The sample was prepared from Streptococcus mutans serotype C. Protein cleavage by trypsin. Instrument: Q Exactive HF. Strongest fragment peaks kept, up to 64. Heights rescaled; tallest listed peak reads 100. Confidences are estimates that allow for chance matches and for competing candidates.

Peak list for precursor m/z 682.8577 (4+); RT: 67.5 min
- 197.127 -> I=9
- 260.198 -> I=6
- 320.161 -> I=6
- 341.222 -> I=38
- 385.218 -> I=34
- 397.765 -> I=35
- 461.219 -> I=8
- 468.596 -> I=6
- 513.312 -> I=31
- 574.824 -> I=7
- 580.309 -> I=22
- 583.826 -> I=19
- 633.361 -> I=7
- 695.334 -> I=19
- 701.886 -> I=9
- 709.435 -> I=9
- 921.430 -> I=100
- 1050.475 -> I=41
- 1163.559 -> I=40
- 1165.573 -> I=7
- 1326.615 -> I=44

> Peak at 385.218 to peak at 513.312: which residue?
A gap of 128.094 fits lysine (K), residue mass 128.095.

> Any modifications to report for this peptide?
No reportable modification.

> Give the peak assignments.
580.309 y4; 695.334 y5 +D; 921.430 y7 +PE; 461.219 y7++; 1050.475 y8 +E; 1163.559 y9 +L; 1326.615 y10 +Y; 385.218 b3 +RLD; 513.312 b4 +K; 709.435 b6 +PV; 583.826 b11++; 633.361 b12++ +V; 701.886 b13++ +H; 574.824 b11-H2O++; 197.127 PV internal

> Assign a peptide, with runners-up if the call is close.
  RLDKPVLATGDVHYLEPEDEIYR (high, 90%)

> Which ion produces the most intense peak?
The peak at m/z 921.430 is the ion y7, which here means the last 7 residues (PEDEIYR), charge 1+.

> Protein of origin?
DNA polymerase III PolC-type (polC, Q8DWE0), residues 730 to 752.

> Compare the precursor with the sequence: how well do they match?
Against the calculated m/z of 682.8540, the error is +5.5 ppm.

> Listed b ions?
b3, b4, b6, b11, b12 and b13.